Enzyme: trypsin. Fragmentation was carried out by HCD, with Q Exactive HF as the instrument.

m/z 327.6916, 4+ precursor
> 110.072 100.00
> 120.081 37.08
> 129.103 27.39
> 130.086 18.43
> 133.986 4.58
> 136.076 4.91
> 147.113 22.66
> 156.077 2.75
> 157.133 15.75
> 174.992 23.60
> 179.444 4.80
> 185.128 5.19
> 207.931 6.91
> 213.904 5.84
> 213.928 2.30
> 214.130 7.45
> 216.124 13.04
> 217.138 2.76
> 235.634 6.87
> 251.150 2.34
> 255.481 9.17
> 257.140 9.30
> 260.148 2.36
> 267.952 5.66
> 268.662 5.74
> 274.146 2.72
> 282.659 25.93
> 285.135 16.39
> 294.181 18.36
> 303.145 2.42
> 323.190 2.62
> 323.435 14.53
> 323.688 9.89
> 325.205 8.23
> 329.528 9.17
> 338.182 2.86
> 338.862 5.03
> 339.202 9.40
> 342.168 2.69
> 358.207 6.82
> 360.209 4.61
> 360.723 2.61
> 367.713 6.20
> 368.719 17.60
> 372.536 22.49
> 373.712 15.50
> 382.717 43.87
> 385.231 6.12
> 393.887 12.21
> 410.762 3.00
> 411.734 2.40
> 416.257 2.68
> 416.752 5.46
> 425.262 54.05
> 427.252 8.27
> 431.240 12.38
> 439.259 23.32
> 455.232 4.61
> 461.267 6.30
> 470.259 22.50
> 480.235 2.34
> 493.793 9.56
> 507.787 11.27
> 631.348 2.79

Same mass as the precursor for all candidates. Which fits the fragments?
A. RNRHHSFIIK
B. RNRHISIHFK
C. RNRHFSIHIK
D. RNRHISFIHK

Option B.

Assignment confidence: firm
Fragment matches: [(110.07, "Imm-H"), (120.08, "Imm-F"), (129.10, "y1-H2O"), (130.09, "y1-NH3"), (147.11, "y1"), (214.13, "b3²⁺"), (216.12, "y3²⁺"), (251.15, "internal HI"), (255.48, "b6³⁺"), (257.14, "internal HF-CO"), (274.15, "b4-NH3²⁺"), (282.66, "b4²⁺"), (285.14, "internal HF"), (294.18, "y2"), (323.19, "prec-H2O⁴⁺"), (323.44, "prec-NH3⁴⁺"), (323.69, "prec-NH3⁴⁺+i"), (338.18, "internal HIS"), (338.86, "b8³⁺"), (339.20, "b5²⁺"), (373.71, "b6-H2O²⁺"), (382.72, "b6²⁺"), (427.25, "b3"), (431.24, "y3"), (439.26, "b7²⁺"), (507.79, "b8²⁺")]